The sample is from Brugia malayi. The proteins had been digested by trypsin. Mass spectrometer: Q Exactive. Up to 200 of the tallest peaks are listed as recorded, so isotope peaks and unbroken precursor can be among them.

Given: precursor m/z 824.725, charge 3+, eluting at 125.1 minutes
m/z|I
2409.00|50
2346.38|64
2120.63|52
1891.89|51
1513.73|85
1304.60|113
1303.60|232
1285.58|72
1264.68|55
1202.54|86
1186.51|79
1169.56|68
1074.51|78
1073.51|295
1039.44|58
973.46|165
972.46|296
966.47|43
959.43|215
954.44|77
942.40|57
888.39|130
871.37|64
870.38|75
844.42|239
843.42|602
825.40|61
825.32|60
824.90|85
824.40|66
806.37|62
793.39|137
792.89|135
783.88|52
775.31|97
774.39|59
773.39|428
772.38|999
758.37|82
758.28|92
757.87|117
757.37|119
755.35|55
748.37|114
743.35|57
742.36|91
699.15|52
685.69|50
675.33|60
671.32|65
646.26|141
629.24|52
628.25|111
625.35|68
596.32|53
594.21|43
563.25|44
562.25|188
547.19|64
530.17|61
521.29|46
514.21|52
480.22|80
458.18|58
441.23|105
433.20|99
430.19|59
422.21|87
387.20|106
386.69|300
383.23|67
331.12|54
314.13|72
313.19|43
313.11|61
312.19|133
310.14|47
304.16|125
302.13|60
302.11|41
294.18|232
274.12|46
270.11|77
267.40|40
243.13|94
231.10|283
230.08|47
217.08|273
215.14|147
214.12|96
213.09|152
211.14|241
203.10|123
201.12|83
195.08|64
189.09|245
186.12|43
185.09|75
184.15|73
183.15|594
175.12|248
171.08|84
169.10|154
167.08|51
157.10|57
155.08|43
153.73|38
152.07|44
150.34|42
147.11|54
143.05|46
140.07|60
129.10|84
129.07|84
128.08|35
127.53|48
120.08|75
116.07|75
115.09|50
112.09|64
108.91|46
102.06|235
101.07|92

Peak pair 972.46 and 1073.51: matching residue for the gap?
The observed gap, 101.05, agrees with the residue mass of threonine (T), 101.05.

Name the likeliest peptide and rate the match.
SETDNVEIAPITETEAPIEEER, probability 0.99

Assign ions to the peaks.
ion	m/z
immonium E	102.06
immonium R-NH3	112.09
int(AP)	169.10
y1+	175.12
int(PI-CO)	183.15
int(PI-CO) 13C	184.15
int(NV-CO)	186.12
a2+	189.09
int(ET-CO)	203.10
int(PI)	211.14
int(ET-H2O)	213.09
int(NV)	214.12
int(IT)	215.14
b2+	217.08
int(DN)	230.08
int(ET)	231.10
int(EI)	243.13
int(PIT-H2O)	294.18
int(TEA)	302.13
y2+	304.16
int(PIT)	312.19
int(TDN-H2O)	313.11
int(PIT) 13C	313.19
int(TDN)	331.12
int(APIT)	383.23
y6++	386.69
y6++ 13C	387.20
y7++	422.21
int(TDNV)	430.19
y3+	433.20
int(PITE)	441.23
int(DNVE)	458.18
b5-NH3+	530.17
b5+	547.19
y4+	562.25
y4+ 13C	563.25
b6-H2O+	628.25
b6-NH3+	629.24
b6+	646.26
int(PITETE)	671.32
y5+	675.33
y13-H2O++	748.37
y6-NH3+	755.35
y13++	757.37
y13++ 13C	757.87
b7-NH3+	758.28
y13++ 13C2	758.37
y6+	772.38
y6+ 13C	773.39
y6+ 13C2	774.39
b7+	775.31
y14-H2O++	783.88
y14++	792.89
y14++ 13C	793.39
y7+	843.42
y7+ 13C	844.42
b8-H2O+	870.38
b8-NH3+	871.37
b8+	888.39
b9-NH3+	942.40
b9+	959.43
y8+	972.46
y8+ 13C	973.46
b10-NH3+	1039.44
y9+	1073.51
y9+ 13C	1074.51
b11+	1169.56
y10+	1202.54
y11-H2O+	1285.58
y11+	1303.60
y11+ 13C	1304.60
y13+	1513.73

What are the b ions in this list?
b2, b5, b6, b7, b8, b9 and b11.

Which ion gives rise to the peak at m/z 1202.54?
Peak m/z 1202.54 -> y10+: the last 10 residues (ETEAPIEEER), charge 1+.

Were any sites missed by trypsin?
The peptide contains none.